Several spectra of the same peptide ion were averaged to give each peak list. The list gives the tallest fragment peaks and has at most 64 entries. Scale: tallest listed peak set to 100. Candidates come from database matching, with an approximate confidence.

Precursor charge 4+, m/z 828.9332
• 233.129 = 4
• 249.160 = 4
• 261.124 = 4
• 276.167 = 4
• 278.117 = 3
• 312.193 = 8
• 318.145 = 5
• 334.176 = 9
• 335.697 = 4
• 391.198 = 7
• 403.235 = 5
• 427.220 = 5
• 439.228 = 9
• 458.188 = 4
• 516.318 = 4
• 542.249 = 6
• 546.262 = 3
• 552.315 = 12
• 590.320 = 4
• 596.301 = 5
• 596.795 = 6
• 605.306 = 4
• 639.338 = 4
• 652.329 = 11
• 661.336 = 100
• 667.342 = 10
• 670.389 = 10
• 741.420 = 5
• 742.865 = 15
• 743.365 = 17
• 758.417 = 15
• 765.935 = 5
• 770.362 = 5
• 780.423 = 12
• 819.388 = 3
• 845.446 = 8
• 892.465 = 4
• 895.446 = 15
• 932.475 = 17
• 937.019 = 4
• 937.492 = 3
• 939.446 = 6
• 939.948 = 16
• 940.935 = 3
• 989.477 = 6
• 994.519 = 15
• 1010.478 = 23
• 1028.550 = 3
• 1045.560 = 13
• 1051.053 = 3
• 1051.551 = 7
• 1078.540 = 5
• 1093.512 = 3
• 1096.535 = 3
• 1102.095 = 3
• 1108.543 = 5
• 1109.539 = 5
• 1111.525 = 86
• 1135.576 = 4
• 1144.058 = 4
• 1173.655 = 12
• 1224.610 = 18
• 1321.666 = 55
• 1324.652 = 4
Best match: NIN[+0.9840]GAYKAQGVQLTAKLGYPITDDLDIYTR [75%]; N[+0.9840]INGAYKAQGVQLTAKLGYPITDDLDIYTR [15%]
The doubt is over which residue is modified.
Annotation, taking the likeliest candidate:
233.129: internal YP-CO
261.124: internal YP
276.167: y2
312.193: internal PIT
318.145: internal GYP
334.176: y5++
427.220: internal PITD
439.228: y3
542.249: internal PITDD
552.315: y4
661.336: y11++
667.342: y5
742.865: y12++
743.365: y12++ isotope
780.423: y6
895.446: y7
1010.478: y8
1093.512: y9-H2O
1111.525: y9
1224.610: y10
1321.666: y11

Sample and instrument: Species of origin: Escherichia coli. How were the ions fragmented? By HCD.